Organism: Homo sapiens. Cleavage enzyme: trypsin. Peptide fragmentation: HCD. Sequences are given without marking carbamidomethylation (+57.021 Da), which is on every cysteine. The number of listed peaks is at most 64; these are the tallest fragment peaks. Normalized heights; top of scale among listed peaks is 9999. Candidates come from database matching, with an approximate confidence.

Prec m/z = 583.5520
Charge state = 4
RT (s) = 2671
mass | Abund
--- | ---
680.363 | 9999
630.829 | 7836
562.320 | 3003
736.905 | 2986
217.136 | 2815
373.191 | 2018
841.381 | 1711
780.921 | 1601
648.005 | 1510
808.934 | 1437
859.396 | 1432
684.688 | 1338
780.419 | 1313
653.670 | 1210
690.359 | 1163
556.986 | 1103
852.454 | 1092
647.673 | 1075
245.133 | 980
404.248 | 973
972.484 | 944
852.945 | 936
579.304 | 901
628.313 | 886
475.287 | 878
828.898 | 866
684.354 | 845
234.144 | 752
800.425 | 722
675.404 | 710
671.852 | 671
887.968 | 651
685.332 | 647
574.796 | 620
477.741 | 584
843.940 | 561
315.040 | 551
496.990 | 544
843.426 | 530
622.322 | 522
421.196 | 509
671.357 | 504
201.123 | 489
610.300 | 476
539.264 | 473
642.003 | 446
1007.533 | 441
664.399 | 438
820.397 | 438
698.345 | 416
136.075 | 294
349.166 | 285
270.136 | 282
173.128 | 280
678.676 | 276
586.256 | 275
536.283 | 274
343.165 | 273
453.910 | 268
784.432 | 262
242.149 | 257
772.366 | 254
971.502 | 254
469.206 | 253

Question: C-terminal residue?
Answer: Lysine (K).

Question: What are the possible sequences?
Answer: MIQPSASGSLVGRENELSAGLSK - 99%

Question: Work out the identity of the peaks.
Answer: 173.128 [int(SL-CO)] | 201.123 [int(SL)] | 217.136 [a2] | 234.144 [y2] | 242.149 [int(IQ)] | 245.133 [b2] | 373.191 [b3] | 404.248 [y4] | 453.910 [y13+++] | 475.287 [y5] | 539.264 [b5-H2O] | 562.320 [y6] | 579.304 [precursor-NH3++++] | 610.300 [b6-H2O] | 622.322 [y12-NH3++] | 628.313 [b6] | 630.829 [y12++] | 653.670 [y20+++] | 671.357 [y13-H2O++] | 671.852 [y13-NH3++] | 675.404 [y7] | 680.363 [y13++] | 736.905 [y14++] | 772.366 [b8] | 780.419 [y15++] | 780.921 [y15++ iso1] | 800.425 [y16-NH3++] | 808.934 [y16++] | 820.397 [b16-NH3++] | 828.898 [b16++] | 841.381 [b9-H2O] | 843.940 [y17-NH3++] | 852.454 [y17++] | 859.396 [b9] | 887.968 [y18++] | 971.502 [y20-NH3++] | 972.484 [b10]

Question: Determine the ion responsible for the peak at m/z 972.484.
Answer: The signal at m/z 972.484 corresponds to b10, namely the first 10 residues (MIQPSASGSL), charge 1+.

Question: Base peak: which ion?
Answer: Identity of m/z 680.363: y13++ - the last 13 residues (VGRENELSAGLSK), charge 2+.

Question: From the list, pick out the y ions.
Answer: y2, y4, y5, y6, y7, y12, y13, y14, y15, y16, y17, y18 and y20.

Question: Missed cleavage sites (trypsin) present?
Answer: 1 skipped, after R13.